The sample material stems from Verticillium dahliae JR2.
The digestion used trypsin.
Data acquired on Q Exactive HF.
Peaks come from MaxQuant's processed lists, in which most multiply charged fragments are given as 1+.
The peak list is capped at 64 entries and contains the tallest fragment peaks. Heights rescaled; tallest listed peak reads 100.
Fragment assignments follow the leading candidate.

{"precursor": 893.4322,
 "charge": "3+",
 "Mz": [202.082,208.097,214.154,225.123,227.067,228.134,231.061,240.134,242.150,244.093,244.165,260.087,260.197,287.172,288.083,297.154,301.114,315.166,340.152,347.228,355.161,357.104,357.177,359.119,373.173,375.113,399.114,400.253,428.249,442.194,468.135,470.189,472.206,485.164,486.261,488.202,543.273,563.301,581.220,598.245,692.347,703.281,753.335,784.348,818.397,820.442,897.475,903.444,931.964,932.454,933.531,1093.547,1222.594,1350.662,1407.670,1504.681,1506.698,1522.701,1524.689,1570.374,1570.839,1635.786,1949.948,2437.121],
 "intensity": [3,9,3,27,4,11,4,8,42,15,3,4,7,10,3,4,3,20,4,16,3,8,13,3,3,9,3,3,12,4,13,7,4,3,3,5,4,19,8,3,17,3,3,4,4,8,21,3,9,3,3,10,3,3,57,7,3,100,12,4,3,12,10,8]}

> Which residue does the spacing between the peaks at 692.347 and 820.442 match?
Observed 128.095, residue mass 128.095, matched to lysine (K).

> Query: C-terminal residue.
Lysine [K].

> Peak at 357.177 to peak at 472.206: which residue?
The residue matching the gap of 115.029 is aspartate (D), residue mass 115.027.

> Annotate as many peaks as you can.
260.197 y2+ +LK, 347.228 y3+ +S, 563.301 y5+ +SE, 692.347 y6+ +E, 820.442 y7+ +K, 933.531 y8+ +L, 1093.547 y9+ +C(+57.02), 1222.594 y10+ +E, 1350.662 y11+ +Q, 1407.670 y12+ +G, 1522.701 y13+ +N(+0.98), 1635.786 y14+ +I, 818.397 y14++, 903.444 y16++ +GL, 931.964 y17++ +G, 1949.948 y18+ +S, 2437.121 y23+, 242.150 b2+ +LQ, 357.177 b3+ +D, 472.206 b4+ +D, 1504.681 y13-H2O+, 753.335 y13-NH3++, 225.123 b2-NH3+, 340.152 b3-NH3+, 598.245 b6-H2O+, 214.154 a2+, 202.082 int(SGG), 228.134 int(GGL), 231.061 int(DD), 244.093 int(QD), 260.087 int(DGS), 288.083 int(DDG), 301.114 int(N(+0.98)GQ), 315.166 int(LSGG), 359.119 int(QDD), 373.173 int(DGSL), 375.113 int(DDGS)

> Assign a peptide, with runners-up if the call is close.
1. LQDDGSLSGGLIN(+0.98)GQEC(+57.02)LKESESLK (99%)